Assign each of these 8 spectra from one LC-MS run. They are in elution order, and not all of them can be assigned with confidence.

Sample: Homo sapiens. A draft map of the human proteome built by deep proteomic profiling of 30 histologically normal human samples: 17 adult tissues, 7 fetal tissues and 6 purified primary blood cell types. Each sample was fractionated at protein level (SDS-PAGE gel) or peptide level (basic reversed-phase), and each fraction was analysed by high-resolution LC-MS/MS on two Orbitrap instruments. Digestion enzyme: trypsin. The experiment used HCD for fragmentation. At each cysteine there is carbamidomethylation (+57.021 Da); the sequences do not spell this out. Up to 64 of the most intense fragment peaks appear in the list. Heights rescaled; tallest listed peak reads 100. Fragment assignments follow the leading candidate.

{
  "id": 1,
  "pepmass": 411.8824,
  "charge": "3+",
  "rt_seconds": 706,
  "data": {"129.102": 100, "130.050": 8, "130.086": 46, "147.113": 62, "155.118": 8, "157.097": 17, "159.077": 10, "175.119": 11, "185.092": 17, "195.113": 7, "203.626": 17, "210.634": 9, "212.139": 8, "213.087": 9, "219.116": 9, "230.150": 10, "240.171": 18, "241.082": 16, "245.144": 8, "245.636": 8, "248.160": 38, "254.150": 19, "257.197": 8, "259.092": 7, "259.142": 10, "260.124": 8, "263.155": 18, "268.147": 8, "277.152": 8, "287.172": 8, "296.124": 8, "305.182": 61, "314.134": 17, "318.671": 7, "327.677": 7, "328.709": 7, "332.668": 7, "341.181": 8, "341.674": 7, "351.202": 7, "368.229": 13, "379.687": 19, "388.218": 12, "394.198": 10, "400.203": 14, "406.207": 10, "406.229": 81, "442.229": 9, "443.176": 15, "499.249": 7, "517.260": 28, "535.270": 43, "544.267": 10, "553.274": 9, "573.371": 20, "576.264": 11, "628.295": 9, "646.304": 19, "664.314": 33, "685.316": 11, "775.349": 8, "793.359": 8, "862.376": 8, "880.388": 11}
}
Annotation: 147.113: y1 +K | 248.160: y2 +T | 305.182: y3 +G | 406.229: y4 +T | 535.270: y5 +E | 664.314: y6 +E | 793.359: y7 +E | 880.388: y8 +S | 553.274: y10 2+ +KP | 257.197: b2 +KK | 129.102: b2 2+ | 544.267: b10 2+ | 130.086: y1-NH3 | 230.150: y2-H2O | 287.172: y3-H2O | 388.218: y4-H2O | 517.260: y5-H2O | 646.304: y6-H2O | 775.349: y7-H2O | 862.376: y8-H2O | 240.171: b2-NH3 | 212.139: b4-H2O 2+ | 277.152: b5-NH3 2+ | 341.181: b6-H2O 2+ | 341.674: b6-NH3 2+ | 406.207: precursor-NH3 3+ | 157.097: internal PS-CO | 159.077: internal TG | 185.092: internal PS | 241.082: internal EE-H2O | 259.092: internal EE | 260.124: internal TGT | 296.124: internal PSE-H2O | 314.134: internal PSE | 442.229: internal KPSE | 443.176: internal PSEE
Peptide candidates:
  KKPSEEETGTK, 0.99
Mods: none
Bonds covered: 10 of 10
Protein match: Pyrin and HIN domain-containing protein 1 (PYHIN1, Q6K0P9)

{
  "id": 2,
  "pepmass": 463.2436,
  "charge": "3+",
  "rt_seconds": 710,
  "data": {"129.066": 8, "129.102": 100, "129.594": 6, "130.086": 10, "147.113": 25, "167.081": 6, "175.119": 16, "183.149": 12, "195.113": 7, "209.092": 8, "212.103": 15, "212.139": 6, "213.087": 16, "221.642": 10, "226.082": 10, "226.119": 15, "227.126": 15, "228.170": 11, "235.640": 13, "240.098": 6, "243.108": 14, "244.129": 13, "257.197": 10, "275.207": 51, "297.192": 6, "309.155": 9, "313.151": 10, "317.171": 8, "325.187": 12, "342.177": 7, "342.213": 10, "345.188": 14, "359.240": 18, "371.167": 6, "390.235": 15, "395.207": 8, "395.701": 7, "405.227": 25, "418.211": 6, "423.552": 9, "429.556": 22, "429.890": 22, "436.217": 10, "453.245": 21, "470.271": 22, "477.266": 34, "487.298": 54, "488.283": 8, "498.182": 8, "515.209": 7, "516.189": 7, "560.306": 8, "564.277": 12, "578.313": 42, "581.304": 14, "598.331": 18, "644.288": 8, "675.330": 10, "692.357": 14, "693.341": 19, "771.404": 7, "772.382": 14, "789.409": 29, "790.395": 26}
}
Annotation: 147.113: y1 +K | 275.207: y2 +K | 390.235: y3 +D | 477.266: y4 +S | 578.313: y5 +T | 693.341: y6 +N[Deamidated] | 790.395: y7 +P | 395.701: y7 2+ | 228.170: b2 +KV | 342.213: b3 +N | 470.271: b4 +Q | 235.640: b4 2+ | 598.331: b5 +Q | 129.102: y1-H2O | 130.086: y1-NH3 | 257.197: y2-H2O | 129.594: y2-NH3 2+ | 560.306: y5-H2O | 675.330: y6-H2O | 772.382: y7-H2O | 325.187: b3-NH3 | 453.245: b4-NH3 | 227.126: b4-NH3 2+ | 581.304: b5-NH3 | 213.087: internal PN[Deamidated] | 226.119: internal QP | 243.108: internal NQ | 244.129: internal DK | 342.177: internal VNQ | 371.167: internal NQQ | 516.189: internal PN[Deamidated]TSD | 644.288: internal PN[Deamidated]TSDK
Peptide candidates:
  KVNQQPN[Deamidated]TSDKK, 0.98
Mods: deamidation on N7
Bonds covered: 10 of 11
Protein match: Ubiquitin carboxyl-terminal hydrolase 14 (USP14, P54578)

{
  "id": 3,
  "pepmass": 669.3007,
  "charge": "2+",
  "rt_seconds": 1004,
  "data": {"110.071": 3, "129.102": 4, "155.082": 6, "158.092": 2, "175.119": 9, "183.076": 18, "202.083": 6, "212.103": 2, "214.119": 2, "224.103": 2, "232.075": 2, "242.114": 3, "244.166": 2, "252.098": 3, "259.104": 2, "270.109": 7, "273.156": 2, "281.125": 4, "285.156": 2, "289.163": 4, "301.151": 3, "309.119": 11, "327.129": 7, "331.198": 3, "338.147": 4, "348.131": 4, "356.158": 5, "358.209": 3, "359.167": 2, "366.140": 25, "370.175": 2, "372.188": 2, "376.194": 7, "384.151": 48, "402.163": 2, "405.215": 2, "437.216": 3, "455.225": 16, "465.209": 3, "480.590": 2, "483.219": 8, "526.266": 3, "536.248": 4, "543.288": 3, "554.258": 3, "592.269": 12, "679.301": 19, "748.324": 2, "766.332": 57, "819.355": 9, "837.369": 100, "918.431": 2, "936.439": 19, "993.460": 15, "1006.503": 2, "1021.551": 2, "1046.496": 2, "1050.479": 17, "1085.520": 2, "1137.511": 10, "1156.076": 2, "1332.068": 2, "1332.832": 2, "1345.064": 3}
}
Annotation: 175.119: y1 +R | 289.163: y2 +N | 376.194: y3 +S | 592.269: y5 +SE | 679.301: y6 +S | 766.332: y7 +S | 837.369: y8 +A | 936.439: y9 +V | 993.460: y10 +G | 1050.479: y11 +G | 1137.511: y12 +S | 402.163: b5 | 158.092: y1-NH3 | 359.167: y3-NH3 | 748.324: y7-H2O | 819.355: y8-H2O | 918.431: y9-H2O | 183.076: b2-H2O | 270.109: b3-H2O | 327.129: b4-H2O | 384.151: b5-H2O | 483.219: b6-H2O | 554.258: b7-H2O | 202.083: internal SN | 214.119: internal GGV | 259.104: internal GSGG | 285.156: internal GGVA | 301.151: internal SGGV
Peptide candidates:
  [Acetyl]-TGSGGVASSSESNR, 0.99
Mods: acetylation on the N-terminus
Bonds covered: 11 of 13
Protein match: Splicing factor 3A subunit 2 (SF3A2, Q15428)

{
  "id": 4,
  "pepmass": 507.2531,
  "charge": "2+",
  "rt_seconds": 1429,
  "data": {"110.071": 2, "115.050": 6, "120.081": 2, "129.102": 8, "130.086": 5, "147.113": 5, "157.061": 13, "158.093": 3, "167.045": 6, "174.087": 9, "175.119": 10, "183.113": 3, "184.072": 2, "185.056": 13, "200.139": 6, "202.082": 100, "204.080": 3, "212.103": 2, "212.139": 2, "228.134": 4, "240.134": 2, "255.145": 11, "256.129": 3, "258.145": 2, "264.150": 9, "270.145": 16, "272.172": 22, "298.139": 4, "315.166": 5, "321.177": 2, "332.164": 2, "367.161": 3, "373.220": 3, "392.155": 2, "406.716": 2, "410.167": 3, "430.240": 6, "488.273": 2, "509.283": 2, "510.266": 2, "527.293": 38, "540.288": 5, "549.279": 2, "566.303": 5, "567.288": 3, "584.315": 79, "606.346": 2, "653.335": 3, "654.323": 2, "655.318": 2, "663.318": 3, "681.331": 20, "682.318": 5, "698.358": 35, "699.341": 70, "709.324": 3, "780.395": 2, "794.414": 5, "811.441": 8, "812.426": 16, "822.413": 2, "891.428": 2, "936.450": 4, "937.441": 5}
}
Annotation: 175.119: y1 +R | 272.172: y2 +P | 373.220: y3 +T | 430.240: y4 +G | 527.293: y5 +P | 264.150: y5 2+ | 584.315: y6 +G | 699.341: y7 +N[Deamidated] | 812.426: y8 +I | 406.716: y8 2+ | 202.082: b2 +SN | 315.166: b3 +I | 158.093: y1-NH3 | 255.145: y2-NH3 | 509.283: y5-H2O | 510.266: y5-NH3 | 566.303: y6-H2O | 567.288: y6-NH3 | 681.331: y7-H2O | 682.318: y7-NH3 | 794.414: y8-H2O | 184.072: b2-H2O | 185.056: b2-NH3 | 298.139: b3-NH3 | 174.087: a2 | 200.139: internal NI-CO | 212.103: internal GPG | 228.134: internal NI | 256.129: internal PGT
Peptide candidates:
  SNIN[Deamidated]GPGTPR, 0.99
Mods: deamidation on N4
Bonds covered: 8 of 9
Protein match: Serine/threonine-protein phosphatase 4 regulatory subunit 2 (PPP4R2, Q9NY27)

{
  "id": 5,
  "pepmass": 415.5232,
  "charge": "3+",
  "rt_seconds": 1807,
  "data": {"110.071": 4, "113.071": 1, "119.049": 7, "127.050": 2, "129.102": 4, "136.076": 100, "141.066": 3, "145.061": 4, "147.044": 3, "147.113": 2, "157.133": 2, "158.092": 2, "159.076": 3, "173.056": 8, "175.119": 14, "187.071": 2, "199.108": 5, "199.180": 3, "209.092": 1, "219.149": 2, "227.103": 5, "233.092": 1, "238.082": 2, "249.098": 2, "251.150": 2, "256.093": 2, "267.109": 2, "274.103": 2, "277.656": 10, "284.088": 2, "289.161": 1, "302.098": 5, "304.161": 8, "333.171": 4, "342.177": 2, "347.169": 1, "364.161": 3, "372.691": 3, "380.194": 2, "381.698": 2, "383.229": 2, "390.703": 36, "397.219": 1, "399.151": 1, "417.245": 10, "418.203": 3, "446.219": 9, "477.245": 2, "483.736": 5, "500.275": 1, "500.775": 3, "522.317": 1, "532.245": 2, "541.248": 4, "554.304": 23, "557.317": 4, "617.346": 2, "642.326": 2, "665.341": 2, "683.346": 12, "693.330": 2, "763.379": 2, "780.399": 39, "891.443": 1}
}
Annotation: 175.119: y1 +R | 304.161: y2 +E | 417.245: y3 +I | 554.304: y4 +H | 277.656: y4 2+ | 683.346: y5 +E | 342.177: y5 2+ | 780.399: y6 +P | 390.703: y6 2+ | 483.736: y8 2+ +GE | 541.248: y9 2+ +N[Deamidated] | 158.092: y1-NH3 | 665.341: y5-H2O | 333.171: y5-H2O 2+ | 763.379: y6-NH3 | 381.698: y6-H2O 2+ | 446.219: y7-H2O 2+ | 532.245: y9-H2O 2+ | 145.061: internal N[Deamidated]G-CO | 159.076: internal GE-CO | 173.056: internal N[Deamidated]G | 187.071: internal GE | 199.108: internal EP-CO | 209.092: internal EP-H2O | 227.103: internal EP | 249.098: internal EH-H2O | 251.150: internal HI | 267.109: internal EH | 284.088: internal N[Deamidated]GE-H2O | 302.098: internal N[Deamidated]GE | 364.161: internal PEH | 380.194: internal EHI | 399.151: internal N[Deamidated]GEP | 477.245: internal PEHI | 110.071: imm. H | 136.076: imm. Y
Peptide candidates:
  YN[Deamidated]GEPEHIER, 0.99
Mods: deamidation on N2
Bonds covered: 8 of 9
Protein match: Delta(14)-sterol reductase LBR (LBR, Q14739)

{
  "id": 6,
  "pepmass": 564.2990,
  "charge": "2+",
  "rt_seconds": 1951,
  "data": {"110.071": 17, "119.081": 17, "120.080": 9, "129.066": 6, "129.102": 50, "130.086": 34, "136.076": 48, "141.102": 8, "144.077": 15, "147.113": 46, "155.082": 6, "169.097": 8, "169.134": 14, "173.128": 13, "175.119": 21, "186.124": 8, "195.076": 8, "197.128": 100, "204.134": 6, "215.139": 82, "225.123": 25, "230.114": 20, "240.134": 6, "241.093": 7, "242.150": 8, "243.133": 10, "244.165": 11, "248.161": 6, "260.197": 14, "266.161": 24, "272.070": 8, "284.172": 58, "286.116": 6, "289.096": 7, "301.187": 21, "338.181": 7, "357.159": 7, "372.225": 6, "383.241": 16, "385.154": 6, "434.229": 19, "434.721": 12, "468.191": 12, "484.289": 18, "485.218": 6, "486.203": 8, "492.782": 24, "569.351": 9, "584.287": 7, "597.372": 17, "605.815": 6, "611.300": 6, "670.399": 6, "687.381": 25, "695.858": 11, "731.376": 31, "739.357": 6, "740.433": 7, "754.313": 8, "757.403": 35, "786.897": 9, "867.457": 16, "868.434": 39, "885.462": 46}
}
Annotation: 147.113: y1 +K | 284.172: y2 +H | 383.241: y3 +V | 484.289: y4 +T | 597.372: y5 +L | 757.403: y6 +C | 885.462: y7 +Q | 243.133: b2 +[Acetyl]-SI | 129.102: y1-H2O | 130.086: y1-NH3 | 266.161: y2-H2O | 867.457: y7-H2O | 868.434: y7-NH3 | 434.229: y7-H2O 2+ | 434.721: y7-NH3 2+ | 225.123: b2-H2O | 215.139: a2 | 242.150: internal IQ | 289.096: internal QC | 338.181: internal TVH | 110.071: imm. H
Peptide candidates:
  [Acetyl]-SIQCLTVHK, 0.99
Mods: acetylation on the N-terminus
Bonds covered: 7 of 8
Protein match: WD repeat-containing protein 1 (WDR1, O75083)

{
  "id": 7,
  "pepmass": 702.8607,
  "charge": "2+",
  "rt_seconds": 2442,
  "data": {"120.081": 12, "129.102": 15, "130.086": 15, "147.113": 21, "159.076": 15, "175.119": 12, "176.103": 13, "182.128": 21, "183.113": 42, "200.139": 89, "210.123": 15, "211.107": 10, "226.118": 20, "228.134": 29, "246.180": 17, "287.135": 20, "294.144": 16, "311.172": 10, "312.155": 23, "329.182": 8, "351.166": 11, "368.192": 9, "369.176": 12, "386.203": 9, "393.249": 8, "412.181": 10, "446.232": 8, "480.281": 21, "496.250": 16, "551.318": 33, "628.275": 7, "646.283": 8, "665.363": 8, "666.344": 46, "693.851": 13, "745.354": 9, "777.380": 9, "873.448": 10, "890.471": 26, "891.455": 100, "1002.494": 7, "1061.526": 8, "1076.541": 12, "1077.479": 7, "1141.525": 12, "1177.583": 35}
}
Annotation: 147.113: y1 +K | 246.180: y2 +V | 393.249: y3 +F | 480.281: y4 +S | 551.318: y5 +A | 666.344: y6 +N[Deamidated] | 891.455: y8 +PQ | 446.232: y8 2+ | 1076.541: y10 +GQ | 1177.583: y11 +T | 228.134: b2 +QV | 329.182: b3 +T | 386.203: b4 +G | 129.102: y1-H2O | 130.086: y1-NH3 | 777.380: y7-NH3 | 873.448: y8-H2O | 1002.494: y9-NH3 | 210.123: b2-H2O | 211.107: b2-NH3 | 311.172: b3-H2O | 312.155: b3-NH3 | 368.192: b4-H2O | 369.176: b4-NH3 | 496.250: b5-H2O | 1141.525: b11-H2O | 200.139: a2 | 693.851: precursor-H2O 2+ | 159.076: internal TG | 226.118: internal QP | 287.135: internal TGQ | 412.181: internal PQN[Deamidated]A | 646.283: internal PQN[Deamidated]ASF | 120.081: imm. F
Peptide candidates:
  QVTGQPQN[Deamidated]ASFVK, 0.70
  QVTGQPQ[Deamidated]NASFVK, 0.30
Protein match: Torsin-1A-interacting protein 1 (TOR1AIP1, Q5JTV8)

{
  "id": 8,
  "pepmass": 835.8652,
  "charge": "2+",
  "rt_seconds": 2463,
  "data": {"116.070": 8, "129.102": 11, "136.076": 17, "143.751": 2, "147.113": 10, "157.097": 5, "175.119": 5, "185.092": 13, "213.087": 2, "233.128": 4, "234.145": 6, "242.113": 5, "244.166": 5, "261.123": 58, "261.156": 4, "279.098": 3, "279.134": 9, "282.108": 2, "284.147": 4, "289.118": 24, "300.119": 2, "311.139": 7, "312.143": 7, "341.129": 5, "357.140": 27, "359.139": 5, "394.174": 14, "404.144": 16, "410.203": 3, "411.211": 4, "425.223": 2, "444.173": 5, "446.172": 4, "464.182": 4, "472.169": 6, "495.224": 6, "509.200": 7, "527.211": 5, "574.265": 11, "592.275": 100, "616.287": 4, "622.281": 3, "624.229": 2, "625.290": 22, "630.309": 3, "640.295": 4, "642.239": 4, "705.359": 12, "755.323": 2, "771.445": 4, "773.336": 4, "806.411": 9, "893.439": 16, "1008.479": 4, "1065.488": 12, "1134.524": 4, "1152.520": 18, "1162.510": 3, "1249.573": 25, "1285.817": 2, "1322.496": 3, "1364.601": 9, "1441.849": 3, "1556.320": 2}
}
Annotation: 147.113: y1 +K | 234.145: y2 +S | 394.174: y3 +C | 495.224: y4 +T | 592.275: y5 +P | 705.359: y6 +L | 806.411: y7 +T | 893.439: y8 +S | 1065.488: y10 +GD | 1152.520: y11 +S | 1249.573: y12 +P | 625.290: y12 2+ | 1364.601: y13 +D | 129.102: y1-H2O | 574.265: y5-H2O | 616.287: y12-H2O 2+ | 755.323: y14-H2O 2+ | 289.118: b2-H2O | 404.144: b3-H2O | 116.070: a1 | 279.134: a2 | 157.097: internal PS-CO | 185.092: internal PS | 213.087: internal DP | 242.113: internal PSG | 279.098: internal YD | 282.108: internal DPS-H2O | 300.119: internal DPS | 341.129: internal PTC-H2O | 357.140: internal DPSG | 359.139: internal PTC | 444.173: internal PSGDS | 446.172: internal PTCS | 136.076: imm. Y
Peptide candidates:
  [Acetyl]-TYDPSGDSTLPTCSK, 0.99
Mods: acetylation on the N-terminus
Bonds covered: 12 of 14
Protein match: Nucleolar protein 58 (NOP58, Q9Y2X3)